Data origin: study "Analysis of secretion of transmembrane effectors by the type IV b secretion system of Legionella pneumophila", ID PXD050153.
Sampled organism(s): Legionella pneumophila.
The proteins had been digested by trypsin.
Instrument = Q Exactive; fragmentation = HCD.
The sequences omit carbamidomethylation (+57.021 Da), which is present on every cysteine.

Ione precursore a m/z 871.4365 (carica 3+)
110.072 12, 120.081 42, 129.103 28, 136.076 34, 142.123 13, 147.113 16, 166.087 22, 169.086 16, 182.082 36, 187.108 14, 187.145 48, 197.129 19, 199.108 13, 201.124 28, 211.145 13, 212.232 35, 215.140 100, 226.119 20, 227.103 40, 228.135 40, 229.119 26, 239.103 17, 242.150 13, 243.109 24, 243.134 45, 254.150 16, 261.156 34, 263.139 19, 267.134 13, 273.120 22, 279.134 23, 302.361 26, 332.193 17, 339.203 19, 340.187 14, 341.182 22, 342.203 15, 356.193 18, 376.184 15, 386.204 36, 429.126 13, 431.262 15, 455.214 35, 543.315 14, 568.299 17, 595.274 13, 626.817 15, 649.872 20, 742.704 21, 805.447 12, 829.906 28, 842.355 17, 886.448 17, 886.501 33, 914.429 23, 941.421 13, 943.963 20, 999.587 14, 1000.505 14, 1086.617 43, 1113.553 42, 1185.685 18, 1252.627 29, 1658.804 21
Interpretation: LTGNPEIDLPILQHEVSYTDDNK at M+1 (probable); else LTGDPEIDLPILQHEVSYTDDNK (unlikely)
PTMs: none; Elemental formula: C114H179N29O41; Calculated monoisotopic mass: 2610.2813 Da; Intensity explained: 42%; Measured neutral mass: 2611.288 Da (M+1 peak); Residues whose order the peaks leave open: L1-T2, G3-N4, P5-E6, P10-E15, S17-D20
Ions assigned (top candidate): 215.140: b2, 187.145: a2, 1113.553: y19(2+), 386.204: b4, 455.214: internal PEID, 136.076: imm. Y, 261.156: y2, 829.906: y14(2+), 129.103: y1-H2O, 273.120: internal TGN, 1658.804: y14, 943.963: y16(2+), 197.129: b2-H2O, 886.448: y15(2+), 842.355: y7, 568.299: internal PEIDL, 254.150: b3-H2O, 147.113: y1, 342.203: internal IDL, 376.184: y3, 340.187: internal PEI, 1000.505: y17(2+), 595.274: b6-NH3, 941.421: y8, 110.072: imm. H